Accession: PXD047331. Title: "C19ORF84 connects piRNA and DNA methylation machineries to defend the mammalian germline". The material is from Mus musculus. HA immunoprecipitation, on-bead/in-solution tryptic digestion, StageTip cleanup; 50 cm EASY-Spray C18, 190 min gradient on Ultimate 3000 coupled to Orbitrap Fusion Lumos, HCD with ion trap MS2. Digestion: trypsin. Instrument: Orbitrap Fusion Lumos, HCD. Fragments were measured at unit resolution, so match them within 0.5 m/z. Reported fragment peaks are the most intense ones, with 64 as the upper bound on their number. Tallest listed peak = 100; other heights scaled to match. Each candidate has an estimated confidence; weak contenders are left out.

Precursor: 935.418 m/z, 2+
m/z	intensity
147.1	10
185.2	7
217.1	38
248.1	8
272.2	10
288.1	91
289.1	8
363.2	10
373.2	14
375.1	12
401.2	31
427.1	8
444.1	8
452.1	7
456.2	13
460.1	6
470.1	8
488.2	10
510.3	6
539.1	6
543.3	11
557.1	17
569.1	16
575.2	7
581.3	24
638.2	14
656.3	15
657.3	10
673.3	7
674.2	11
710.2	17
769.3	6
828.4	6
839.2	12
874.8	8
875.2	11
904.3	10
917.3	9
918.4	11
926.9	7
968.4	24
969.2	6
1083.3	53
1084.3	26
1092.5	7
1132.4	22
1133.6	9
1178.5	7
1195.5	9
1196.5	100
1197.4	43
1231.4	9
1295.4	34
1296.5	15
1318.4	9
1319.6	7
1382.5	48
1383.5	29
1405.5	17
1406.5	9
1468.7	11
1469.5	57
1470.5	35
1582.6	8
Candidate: SEALSSVLDQ[Deamidated]EEAM[Oxidation]DTK [very strong, 99%]
PTMs: deamidation on Q10 and oxidation on M14 | Calculated monoisotopic mass: 1868.8197 Da | Intensity explained: 73% | Bond coverage: 15 of 16 | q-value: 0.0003 | Order taken from the database: S1-E2
Annotated peaks:
  1196.5 y10+
  288.1 b3+
  1469.5 y13+
  1083.3 y9+
  1382.5 y12+
  1197.4 y10+ iso1
  217.1 b2+
  1470.5 y13+ iso1
  1295.4 y11+
  401.2 b4+
  1383.5 y12+ iso1
  1084.3 y9+ iso1
  968.4 y8+
  581.3 y5+
  557.1 b6-H2O+
  710.2 y6+
  1296.5 y11+ iso1
  656.3 b7-H2O+
  373.2 a4+
  839.2 y7+
  674.2 b7+
  488.2 b5+
  147.1 y1+
  363.2 y3+
  248.1 y2+
  470.1 b5-H2O+
  1582.6 y14+
  1178.5 y10-H2O+
  575.2 b6+
  769.3 b8-H2O+
  510.3 y4+
  460.1 a5+
  969.2 y8+ iso1